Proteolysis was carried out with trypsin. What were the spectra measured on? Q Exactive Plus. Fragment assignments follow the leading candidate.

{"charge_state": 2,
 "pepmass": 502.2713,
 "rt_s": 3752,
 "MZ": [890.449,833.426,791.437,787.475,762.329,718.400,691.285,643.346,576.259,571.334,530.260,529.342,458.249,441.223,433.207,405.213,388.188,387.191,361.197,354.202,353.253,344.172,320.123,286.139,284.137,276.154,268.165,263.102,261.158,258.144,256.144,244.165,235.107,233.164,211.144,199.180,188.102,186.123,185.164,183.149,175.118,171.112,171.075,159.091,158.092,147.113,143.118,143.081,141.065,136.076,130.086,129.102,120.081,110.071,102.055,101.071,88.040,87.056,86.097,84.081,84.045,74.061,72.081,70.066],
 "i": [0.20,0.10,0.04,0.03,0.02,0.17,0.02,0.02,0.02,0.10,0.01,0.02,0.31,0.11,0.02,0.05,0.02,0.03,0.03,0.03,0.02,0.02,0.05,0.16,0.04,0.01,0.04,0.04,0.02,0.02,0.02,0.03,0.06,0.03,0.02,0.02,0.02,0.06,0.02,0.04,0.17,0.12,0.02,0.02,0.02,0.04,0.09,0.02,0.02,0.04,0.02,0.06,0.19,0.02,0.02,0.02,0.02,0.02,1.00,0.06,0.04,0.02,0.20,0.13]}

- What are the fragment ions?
  175.118 y1+ +R | 361.197 y2+ +W | 458.249 y3+ +P | 571.334 y4+ +L | 718.400 y5+ +F | 833.426 y6+ +D | 890.449 y7+ +G | 171.112 b2+ +LG | 286.139 b3+ +D | 433.207 b4+ +F | 643.346 b6+ +LP | 158.092 y1-NH3+ | 344.172 y2-NH3+ | 441.223 y3-NH3+ | 143.118 a2+ | 258.144 a3+ | 405.213 a4+ | 183.149 int. LP-CO | 211.144 int. LP | 233.164 int. FL-CO | 235.107 int. DF-CO | 256.144 int. PW-CO | 261.158 int. FL | 263.102 int. DF | 284.137 int. PW | 320.123 int. GDF | 70.066 imm(P) | 86.097 imm(L/I) | 88.040 imm(D) | 120.081 imm(F) | 159.091 imm(W)

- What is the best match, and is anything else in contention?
  LGDFLPWR (very high)